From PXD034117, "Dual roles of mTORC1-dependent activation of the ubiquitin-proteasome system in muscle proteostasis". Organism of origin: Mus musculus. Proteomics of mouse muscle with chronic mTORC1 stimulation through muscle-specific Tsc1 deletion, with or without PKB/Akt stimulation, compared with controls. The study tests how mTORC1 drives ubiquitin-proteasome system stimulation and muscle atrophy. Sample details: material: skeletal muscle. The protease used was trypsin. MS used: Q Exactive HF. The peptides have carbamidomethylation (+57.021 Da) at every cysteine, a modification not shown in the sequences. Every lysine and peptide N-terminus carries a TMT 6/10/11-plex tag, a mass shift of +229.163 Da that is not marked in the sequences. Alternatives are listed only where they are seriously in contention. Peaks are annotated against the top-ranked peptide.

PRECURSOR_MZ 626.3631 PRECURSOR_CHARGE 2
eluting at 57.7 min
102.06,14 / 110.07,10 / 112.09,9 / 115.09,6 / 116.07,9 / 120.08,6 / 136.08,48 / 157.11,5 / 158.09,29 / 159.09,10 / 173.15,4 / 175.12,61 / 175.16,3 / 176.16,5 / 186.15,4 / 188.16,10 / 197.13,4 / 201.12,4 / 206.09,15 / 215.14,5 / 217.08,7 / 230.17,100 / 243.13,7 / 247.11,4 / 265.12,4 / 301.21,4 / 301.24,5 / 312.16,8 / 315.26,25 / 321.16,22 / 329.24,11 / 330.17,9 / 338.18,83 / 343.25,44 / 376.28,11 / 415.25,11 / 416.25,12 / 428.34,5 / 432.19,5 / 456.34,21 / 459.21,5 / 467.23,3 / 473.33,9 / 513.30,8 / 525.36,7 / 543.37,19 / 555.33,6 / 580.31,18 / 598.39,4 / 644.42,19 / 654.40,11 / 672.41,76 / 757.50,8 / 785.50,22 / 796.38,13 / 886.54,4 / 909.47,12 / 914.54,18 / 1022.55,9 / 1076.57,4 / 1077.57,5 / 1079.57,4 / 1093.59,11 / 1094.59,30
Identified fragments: y1 at 175.12 | y2 at 338.18 | y3 at 467.23 | y4 at 580.31 | y6 at 796.38 | y7 at 909.47 | b1 at 343.25 | b2 at 456.34 | b3 at 543.37 | b4 at 672.41 | b5 at 785.50 | b6 at 914.54 | y1-H2O at 157.11 | y1-NH3 at 158.09 | y2-NH3 at 321.16 | b3-H2O at 525.36 | b4-H2O at 654.40 | a1 at 315.26 | a2 at 428.34 | a4 at 644.42 | a5 at 757.50 | a6 at 886.54 | int IS at 201.12 | int EI-CO at 215.14 | int SE at 217.08 | int EI at 243.13 | int ISE-H2O at 312.16 | int ISE at 330.17 | int SEIE at 459.21 | immonium E at 102.06 | immonium R-NH3 at 112.09 | immonium Y at 136.08 | cleaved tag at 230.17
Top hit: LISEIEYR
Chance of being right: 99%
Modifications: only the fixed ones
Elemental formula: C54[13C]4H95N12[15N]O17
Error: +3.4 ppm
Bonds covered: 7 of 7
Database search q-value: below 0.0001
Precursor neutral mass: 1250.712 Da
Residues whose order the peaks leave open: none